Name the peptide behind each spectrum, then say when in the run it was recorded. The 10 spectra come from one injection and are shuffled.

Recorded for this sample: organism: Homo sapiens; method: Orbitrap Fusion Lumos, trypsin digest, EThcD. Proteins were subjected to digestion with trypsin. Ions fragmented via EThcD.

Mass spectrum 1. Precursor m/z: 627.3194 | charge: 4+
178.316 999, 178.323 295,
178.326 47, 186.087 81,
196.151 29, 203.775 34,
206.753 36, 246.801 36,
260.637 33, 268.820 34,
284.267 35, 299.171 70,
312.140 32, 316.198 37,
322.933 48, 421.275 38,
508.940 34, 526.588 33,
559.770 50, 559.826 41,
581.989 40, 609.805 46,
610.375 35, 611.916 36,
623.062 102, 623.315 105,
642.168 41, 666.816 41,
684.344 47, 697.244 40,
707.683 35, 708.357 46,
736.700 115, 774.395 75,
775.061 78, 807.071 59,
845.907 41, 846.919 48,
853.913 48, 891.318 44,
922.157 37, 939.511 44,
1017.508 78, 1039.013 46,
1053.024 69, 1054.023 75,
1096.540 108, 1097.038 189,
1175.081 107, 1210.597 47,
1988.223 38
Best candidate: ANISAIVMSAISMVGVTDHYDRR (confidence 99%)
Marked peaks: c21++ (1097.038); y20+++ (736.700); z20++ (1096.540); c22++ (1175.081); precursor-NH3++++ isotope (623.315); precursor-NH3++++ (623.062); b2+ (186.087); z18++ (1017.508); y21+++ (774.395); b3+ (299.171); z19++ (1053.024); z22+++ (807.071); y9++ (559.770); y15++ (853.913); z11++ (666.816); z15++ (845.907); c3+ (316.198); y19+++ (707.683); y4+++ (203.775)
Eluted at 151.9 min

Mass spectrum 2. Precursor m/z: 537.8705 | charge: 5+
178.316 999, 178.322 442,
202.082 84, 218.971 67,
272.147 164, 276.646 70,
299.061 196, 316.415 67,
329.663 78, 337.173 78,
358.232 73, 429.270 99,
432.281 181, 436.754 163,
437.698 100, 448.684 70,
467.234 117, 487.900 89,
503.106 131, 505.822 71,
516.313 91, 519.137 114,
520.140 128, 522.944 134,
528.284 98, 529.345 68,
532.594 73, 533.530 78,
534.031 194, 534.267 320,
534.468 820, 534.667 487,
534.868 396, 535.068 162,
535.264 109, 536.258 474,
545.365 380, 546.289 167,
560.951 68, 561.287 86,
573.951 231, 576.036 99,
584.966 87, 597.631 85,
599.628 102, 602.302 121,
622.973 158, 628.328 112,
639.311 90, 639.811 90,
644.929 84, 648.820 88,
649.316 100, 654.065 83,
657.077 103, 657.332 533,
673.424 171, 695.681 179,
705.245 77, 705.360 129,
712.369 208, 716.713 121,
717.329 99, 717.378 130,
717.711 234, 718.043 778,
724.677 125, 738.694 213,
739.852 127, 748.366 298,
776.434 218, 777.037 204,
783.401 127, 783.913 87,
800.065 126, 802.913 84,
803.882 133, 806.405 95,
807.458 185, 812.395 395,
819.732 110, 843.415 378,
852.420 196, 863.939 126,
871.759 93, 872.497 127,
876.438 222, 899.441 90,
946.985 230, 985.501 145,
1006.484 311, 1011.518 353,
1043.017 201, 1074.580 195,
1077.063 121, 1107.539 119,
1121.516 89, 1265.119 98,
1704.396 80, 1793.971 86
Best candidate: NGTLIM[Oxidation]IDDDRILEHLSDEDKAR (confidence 99%)
Marked peaks: precursor-NH3^5 (534.468); c17+++ (657.332); precursor-NH3^5 isotope (534.667); precursor-NH3^5 2nd isotope (534.868); c22+++ (843.415); precursor-H2O^5 (534.267); c9+ (1006.484); c7+ (776.434); c19+++ (738.694); c20+++ (777.037); c18++ (1043.017); z22+++ (852.420); c18+++ (695.681); precursor-NH3^5 3rd isotope (535.068); c17++ (985.501); z12++ (705.360); z5+ (602.302); c19++ (1107.539); y8++ (467.234); c16+++ (628.328); c21+++ (819.732); z11++ isotope (649.316); z6+ (717.329); c5+ (516.313); c11++ (639.311); c11++ isotope (639.811); c10+ (1121.516); z11++ (648.820); z14+++ isotope (561.287); z3+ (358.232); z14+++ (560.951)
Eluted at 96.1 min

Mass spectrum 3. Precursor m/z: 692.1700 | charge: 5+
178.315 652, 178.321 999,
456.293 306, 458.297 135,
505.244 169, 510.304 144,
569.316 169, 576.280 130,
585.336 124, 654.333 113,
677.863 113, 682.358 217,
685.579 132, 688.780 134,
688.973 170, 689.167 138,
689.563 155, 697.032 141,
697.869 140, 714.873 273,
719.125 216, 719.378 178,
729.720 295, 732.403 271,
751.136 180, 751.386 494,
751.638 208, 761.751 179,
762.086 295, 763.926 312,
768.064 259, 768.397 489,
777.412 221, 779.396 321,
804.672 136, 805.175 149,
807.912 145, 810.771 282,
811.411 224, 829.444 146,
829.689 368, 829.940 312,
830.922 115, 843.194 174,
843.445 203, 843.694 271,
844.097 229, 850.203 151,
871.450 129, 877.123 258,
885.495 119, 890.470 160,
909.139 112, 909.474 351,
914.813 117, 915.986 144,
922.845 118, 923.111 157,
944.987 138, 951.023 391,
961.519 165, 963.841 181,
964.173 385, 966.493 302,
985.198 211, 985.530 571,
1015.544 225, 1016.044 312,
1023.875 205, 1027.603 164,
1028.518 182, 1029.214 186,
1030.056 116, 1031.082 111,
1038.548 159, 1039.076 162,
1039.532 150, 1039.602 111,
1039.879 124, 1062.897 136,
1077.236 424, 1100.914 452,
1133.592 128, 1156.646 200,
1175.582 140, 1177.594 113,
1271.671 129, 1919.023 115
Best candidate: AAVMDALTTHFRPEFINRVDEVVIFEPLAR (confidence 99%)
Marked peaks: z25+++ isotope (985.530); c20+++ isotope (768.397); z16++ (951.023); c25+++ isotope (964.173); c16++ (909.474); c14++ (779.396); z13++ (763.926); z17++ isotope (1016.044); y4+ (456.293); c17++ (966.493); z19+++ isotope (762.086); c19+++ (729.720); z20+++ (810.771); c13++ (714.873); y6+ (732.403); c20+++ (768.064); c23+++ (877.123); c22+++ (844.097); z17++ (1015.544); z25+++ (985.198); z10+ (1156.646); c10+ (1028.518); c25+++ (963.841); z19+++ (761.751); z5+ (569.316); c5+ (505.244); z24+++ (961.519); z9+ (1027.603); c11+ (1175.582); c6+ (576.280); z11+ (1271.671); b23+++ (871.450); y5+ (585.336); y15++ (885.495); c24+++ (914.813); b7-H2O+ (654.333); b24+++ (909.139)
Eluted at 152.0 min

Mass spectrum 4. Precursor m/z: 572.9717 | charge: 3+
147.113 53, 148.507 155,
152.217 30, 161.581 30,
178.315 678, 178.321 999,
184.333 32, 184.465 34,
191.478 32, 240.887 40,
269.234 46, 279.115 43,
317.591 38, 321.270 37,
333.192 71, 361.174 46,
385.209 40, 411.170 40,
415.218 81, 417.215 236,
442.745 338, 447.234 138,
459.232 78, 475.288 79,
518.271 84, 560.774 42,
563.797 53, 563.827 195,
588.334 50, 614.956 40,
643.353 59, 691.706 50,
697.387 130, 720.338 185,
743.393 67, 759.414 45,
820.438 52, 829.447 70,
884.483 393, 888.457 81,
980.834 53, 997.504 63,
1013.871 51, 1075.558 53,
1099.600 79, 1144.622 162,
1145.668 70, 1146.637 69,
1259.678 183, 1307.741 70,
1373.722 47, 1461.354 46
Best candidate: MFDALAAIPQALNVDK (confidence 99%)
Marked peaks: y8+ (884.483); y8++ (442.745); b7+ (720.338); c12+ (1259.678); z4+ (459.232); z13+ (1307.741); z6+ (643.353); c10+ (1075.558); y1+ (147.113); y5+ (588.334); c13+ (1373.722); b2+ (279.115); y7-H2O++ (385.209); c3+ (411.170)
Eluted at 145.2 min

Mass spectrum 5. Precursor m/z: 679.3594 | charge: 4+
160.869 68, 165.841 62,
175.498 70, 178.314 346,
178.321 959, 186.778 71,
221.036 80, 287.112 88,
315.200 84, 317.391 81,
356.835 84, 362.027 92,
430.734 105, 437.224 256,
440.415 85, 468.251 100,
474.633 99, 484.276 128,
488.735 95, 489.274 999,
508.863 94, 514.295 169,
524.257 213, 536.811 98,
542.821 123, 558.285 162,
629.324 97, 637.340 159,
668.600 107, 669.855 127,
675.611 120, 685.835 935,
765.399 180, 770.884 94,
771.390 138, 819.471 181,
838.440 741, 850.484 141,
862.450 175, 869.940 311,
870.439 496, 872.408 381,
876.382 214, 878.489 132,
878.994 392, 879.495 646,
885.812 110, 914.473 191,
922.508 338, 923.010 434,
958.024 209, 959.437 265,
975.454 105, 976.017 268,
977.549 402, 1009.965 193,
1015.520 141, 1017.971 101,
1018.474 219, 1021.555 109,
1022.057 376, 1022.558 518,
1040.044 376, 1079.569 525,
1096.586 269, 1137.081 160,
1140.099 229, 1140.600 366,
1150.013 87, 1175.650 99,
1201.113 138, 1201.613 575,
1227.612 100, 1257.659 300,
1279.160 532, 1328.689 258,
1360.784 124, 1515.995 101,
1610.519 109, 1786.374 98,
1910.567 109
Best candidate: NAHPSLQLVTPGIRPTGSAQDDQRR (confidence 99%)
Marked peaks: c9++ (489.274); z12++ (685.835); z23+++ (838.440); c17++ isotope (879.495); c24++ (1279.160); c21++ (1079.569); c20++ isotope (1022.558); z16++ isotope (870.439); c18++ isotope (923.010); c9+ (977.549); c17++ (878.994); z7+ (872.408); z19++ (1040.044); c20++ (1022.057); z21++ isotope (1140.600); c18++ (922.508); z16++ (869.940); z20++ (1096.586); z18++ (976.017); z8+ (959.437); c4+ (437.224); z21++ (1140.099); c5+ (524.257); c19++ (958.024); c7+ (765.399); z4+ (558.285); c22++ (1137.081); c6+ (637.340); c16++ (850.484); c23++ (1201.113); z14++ isotope (771.390); c8+ (878.489); y8+ (975.454); c11+ (1175.650); z14++ (770.884); z2+ (315.200)
Eluted at 50.7 min

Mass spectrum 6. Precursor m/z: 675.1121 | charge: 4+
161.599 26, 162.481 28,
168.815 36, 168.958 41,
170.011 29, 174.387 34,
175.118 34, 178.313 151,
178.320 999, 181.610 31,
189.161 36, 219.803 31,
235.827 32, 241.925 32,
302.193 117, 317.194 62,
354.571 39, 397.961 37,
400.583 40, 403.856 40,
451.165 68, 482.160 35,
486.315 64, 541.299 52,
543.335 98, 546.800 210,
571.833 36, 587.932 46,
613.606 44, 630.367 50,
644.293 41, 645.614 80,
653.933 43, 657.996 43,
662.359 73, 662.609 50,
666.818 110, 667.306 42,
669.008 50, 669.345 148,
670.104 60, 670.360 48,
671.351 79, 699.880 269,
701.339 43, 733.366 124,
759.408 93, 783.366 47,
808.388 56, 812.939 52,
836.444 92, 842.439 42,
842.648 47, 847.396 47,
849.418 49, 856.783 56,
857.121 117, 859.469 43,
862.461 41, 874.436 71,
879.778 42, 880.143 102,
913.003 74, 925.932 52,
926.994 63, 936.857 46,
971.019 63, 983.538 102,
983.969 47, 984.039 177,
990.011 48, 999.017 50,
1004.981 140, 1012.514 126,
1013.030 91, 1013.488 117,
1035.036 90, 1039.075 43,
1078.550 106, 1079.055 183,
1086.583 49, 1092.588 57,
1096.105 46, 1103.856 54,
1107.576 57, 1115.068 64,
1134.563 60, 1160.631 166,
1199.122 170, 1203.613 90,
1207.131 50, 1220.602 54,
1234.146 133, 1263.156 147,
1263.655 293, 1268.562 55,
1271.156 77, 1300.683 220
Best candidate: RQAIGSEDVIDVRPADLLKPEM[Oxidation]TK (confidence 99%)
Marked peaks: z23++ isotope (1263.655); z12++ (699.880); c12+ (1300.683); z19++ isotope (1079.055); c18++ isotope (984.039); z22++ (1199.122); c21++ (1160.631); z23++ (1263.156); c22++ (1234.146); z6+ (733.366); c2+ (302.193); c23+++ isotope (857.121); z19++ (1078.550); c18++ (983.538); c5+ (543.335); c7+ (759.408); z18++ (1035.036); y23++ (1271.156); z16++ (913.003); c8+ (874.436); c4+ (486.315); y20++ (1115.068); c17++ (926.994); c23+++ (856.783); c15++ (812.939); y22++ (1207.131); c6+ (630.367); c10+ (1086.583); c20++ (1096.105); b19++ (1039.075); z23+++ (842.439); y7+ (862.461)
Eluted at 83.2 min

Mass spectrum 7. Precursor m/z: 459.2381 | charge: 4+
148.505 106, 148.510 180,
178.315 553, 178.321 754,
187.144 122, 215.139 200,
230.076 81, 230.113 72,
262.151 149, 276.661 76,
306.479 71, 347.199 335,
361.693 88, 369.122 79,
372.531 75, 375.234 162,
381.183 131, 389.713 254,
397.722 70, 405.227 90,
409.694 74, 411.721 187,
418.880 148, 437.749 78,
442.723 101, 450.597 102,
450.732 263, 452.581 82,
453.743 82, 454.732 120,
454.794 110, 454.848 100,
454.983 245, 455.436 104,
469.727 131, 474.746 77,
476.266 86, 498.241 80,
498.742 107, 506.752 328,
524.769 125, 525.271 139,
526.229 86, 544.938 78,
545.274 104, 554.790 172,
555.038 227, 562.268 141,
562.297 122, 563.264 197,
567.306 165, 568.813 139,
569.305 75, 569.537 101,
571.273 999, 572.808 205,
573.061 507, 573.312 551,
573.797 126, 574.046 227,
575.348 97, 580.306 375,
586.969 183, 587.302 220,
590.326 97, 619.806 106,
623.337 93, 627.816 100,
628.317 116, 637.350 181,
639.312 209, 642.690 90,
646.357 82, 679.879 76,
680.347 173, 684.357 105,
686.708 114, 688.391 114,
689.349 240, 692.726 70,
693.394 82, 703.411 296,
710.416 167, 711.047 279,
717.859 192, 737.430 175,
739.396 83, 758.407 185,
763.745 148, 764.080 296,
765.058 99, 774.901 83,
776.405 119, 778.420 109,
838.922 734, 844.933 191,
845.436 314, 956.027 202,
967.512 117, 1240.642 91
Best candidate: EHLSLLEQC[Carbamidomethyl]LHGIER (confidence 99%)
Marked peaks: y9++ (571.273); c14++ (838.922); b5+ (580.306); b6++ (347.199); y8++ (506.752); z14++ isotope (845.436); precursor-NH3++++ (454.983); c11++ (689.349); z9++ (563.264); c12++ (717.859); z14++ (844.933); b7++ (411.721); c6+ (710.416); y10+++ (418.880); y9-H2O++ (562.268); y9+++ (381.183); b5-H2O+ (562.297); precursor-H2O++++ (454.732); z13++ (776.405); c8+ (967.512); y10++ isotope (628.317); z8++ (498.742); z10++ (619.806); y11++ (684.357); y7++ (442.723); y10++ (627.816); c10+ (1240.642); b6+ (693.394); y8-NH3++ (498.241)
Eluted at 76.9 min

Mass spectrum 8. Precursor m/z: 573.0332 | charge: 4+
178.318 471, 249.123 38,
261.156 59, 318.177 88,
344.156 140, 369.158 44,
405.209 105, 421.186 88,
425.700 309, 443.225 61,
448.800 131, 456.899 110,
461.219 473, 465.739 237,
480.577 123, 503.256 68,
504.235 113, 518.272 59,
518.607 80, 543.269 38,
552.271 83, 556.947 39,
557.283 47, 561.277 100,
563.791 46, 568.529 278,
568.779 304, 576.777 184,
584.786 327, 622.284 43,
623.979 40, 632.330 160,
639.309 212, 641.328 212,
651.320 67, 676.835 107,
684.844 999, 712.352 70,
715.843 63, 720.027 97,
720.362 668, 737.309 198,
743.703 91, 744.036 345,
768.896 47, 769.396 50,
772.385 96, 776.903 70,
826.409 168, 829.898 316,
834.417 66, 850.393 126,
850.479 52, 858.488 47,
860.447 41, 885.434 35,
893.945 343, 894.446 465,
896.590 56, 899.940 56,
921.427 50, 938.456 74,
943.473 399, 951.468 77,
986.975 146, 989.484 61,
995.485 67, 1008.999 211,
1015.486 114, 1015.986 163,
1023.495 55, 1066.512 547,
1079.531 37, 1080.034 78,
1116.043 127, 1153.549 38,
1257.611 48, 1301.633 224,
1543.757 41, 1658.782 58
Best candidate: DKGSSFDIASIYELDKVMDR (confidence 99%)
Marked peaks: y11++ (684.844); y12++ (720.362); c19++ (1066.512); b9++ (461.219); c16++ isotope (894.446); c17++ (943.473); c16++ (893.945); y9++ (584.786); c15++ (829.898); b8++ (425.700); precursor-NH3++++ (568.779); precursor-H2O++++ (568.529); c12+ (1301.633); c6+ (639.309); y10++ (641.328); c18++ (1008.999); b7+ (737.309); z9++ (576.777); z14++ (826.409); z18++ isotope (1015.986); z5+ (632.330); z17++ (986.975); b8+ (850.393); y12+++ (480.577); z18++ (1015.486); z4+ (504.235); y11+++ (456.899); z11++ (676.835); c4+ (405.209); b11++ (561.277); z19+++ (720.027); c14++ (772.385); c3+ (318.177); y3+ (421.186); b11-H2O++ (552.271); y13+++ isotope (518.607); z19++ isotope (1080.034); y16++ (951.468); c9+ (938.456); y13++ (776.903); z12++ (712.352); y8++ (503.256); c12++ (651.320); y14++ (834.417); c13++ (715.843); z8+ (989.484); y13+++ (518.272); c2+ (261.156); c15+ (1658.782); z15++ (899.940); y18++ (1023.495); z13++ isotope (769.396); b9+ (921.427); z13++ (768.896); b7++ (369.158); b6+ (622.284); z7+ (860.447); c14+ (1543.757); z9+H+ (1153.549); z19++ (1079.531); b16++ (885.434)
Eluted at 125.7 min

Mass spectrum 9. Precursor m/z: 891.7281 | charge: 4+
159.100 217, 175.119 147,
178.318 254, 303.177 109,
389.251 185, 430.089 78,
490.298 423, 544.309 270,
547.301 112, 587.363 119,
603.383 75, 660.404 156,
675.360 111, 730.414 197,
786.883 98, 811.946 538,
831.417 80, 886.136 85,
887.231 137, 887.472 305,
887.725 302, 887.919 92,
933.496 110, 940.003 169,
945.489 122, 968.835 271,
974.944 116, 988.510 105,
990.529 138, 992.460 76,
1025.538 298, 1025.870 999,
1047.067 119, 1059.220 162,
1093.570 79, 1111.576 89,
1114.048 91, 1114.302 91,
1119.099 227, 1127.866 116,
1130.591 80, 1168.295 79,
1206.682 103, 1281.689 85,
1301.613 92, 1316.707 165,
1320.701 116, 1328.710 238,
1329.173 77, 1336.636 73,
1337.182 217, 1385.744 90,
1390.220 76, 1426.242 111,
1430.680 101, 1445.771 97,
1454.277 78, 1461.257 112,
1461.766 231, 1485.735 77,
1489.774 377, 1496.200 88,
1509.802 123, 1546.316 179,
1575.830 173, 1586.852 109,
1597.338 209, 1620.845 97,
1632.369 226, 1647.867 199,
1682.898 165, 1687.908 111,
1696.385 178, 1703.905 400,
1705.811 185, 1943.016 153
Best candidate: REIMQHIAPLGPVYQAGTLSGNPLAM[Oxidation]AAGLTTLR (confidence 99%)
Marked peaks: b30+++ isotope (1025.870); c14++ (811.946); y4+ (490.298); c33++ (1703.905); c29++ (1489.774); precursor-NH3++++ (887.472); precursor-NH3++++ isotope (887.725); b30+++ (1025.538); b28+++ (968.835); z13+ (1328.710); c28++ isotope (1461.766); c21++ (1119.099); z1+ (159.100); c13++ (730.414); y3+ (389.251); c30++ (1546.316); z33++ (1696.385); c17++ (940.003); c25++ (1316.707); b31+++ (1059.220); y6+ (660.404); z20+ (1943.016); y1+ (175.119); c18++ (990.529); precursor-H2O++++ (887.231); z30++ (1509.802); z5+ (587.363); c19++ (1047.067); z27++ (1320.701); c4+ (547.301); c28++ (1461.257); c5+ (675.360); z17+H+ (1687.908); z9+ (933.496); z16+H+ (1586.852); c2+ (303.177); c10+ (1206.682); z29++ (1445.771); z14+ (1385.744); b33+++ (1130.591); c26++ (1390.220); y5+ (603.383)
Eluted at 135.4 min

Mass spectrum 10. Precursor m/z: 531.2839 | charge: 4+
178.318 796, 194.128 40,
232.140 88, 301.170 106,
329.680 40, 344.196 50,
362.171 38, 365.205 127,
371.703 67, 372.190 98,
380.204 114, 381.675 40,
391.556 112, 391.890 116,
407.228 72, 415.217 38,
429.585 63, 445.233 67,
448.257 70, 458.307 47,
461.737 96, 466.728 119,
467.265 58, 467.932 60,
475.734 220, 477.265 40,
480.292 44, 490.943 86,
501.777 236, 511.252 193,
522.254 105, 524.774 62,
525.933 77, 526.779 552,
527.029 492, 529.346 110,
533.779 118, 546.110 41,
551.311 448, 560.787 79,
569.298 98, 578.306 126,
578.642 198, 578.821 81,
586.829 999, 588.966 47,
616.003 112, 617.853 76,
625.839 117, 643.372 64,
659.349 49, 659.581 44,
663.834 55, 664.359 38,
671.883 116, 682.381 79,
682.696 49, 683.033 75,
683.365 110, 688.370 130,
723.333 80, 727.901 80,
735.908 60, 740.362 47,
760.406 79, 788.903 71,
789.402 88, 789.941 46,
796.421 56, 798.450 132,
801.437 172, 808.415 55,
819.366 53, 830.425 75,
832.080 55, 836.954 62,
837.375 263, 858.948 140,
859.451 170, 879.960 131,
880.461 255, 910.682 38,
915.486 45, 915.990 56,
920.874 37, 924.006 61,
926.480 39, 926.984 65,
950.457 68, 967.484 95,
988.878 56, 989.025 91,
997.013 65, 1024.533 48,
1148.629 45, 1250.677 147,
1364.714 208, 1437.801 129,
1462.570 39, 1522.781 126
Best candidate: EFIDFAGGIAVLNTGHVHPK (confidence 99%)
Marked peaks: y11++ (586.829); precursor-H2O++++ (526.779); precursor-NH3++++ (527.029); y10++ (551.311); b8+ (837.375); c17++ isotope (880.461); y9++ (501.777); c13+ (1364.714); y17+++ isotope (578.642); z16++ (801.437); z17++ isotope (859.451); c12+ (1250.677); z17++ (858.948); c17++ (879.960); z3+ (365.205); c15+ (1522.781); y17+++ (578.306); y13++ (671.883); y11+++ isotope (391.890); z7++ (380.204); y11+++ (391.556); y18+++ (616.003); z5++ (301.170); c4+ (522.254); b3-H2O+ (372.190); c9+ (967.484); z19++ (989.025); y15+++ (490.943); z11++ (578.821); z15++ (727.901); b6+ (723.333); z7+H+ (760.406); c16++ (830.425); c3+ (407.228); y13+++ (448.257); b9+ (950.457); y8++ (445.233); c19++ (997.013); y12++ (643.372); y15++ (735.908); y14+++ (467.265); z18++ isotope (915.990); b8-H2O+ (819.366); c6+ (740.362); z18++ (915.486); y4+ (480.292); z6++ (329.680)
Eluted at 104.8 min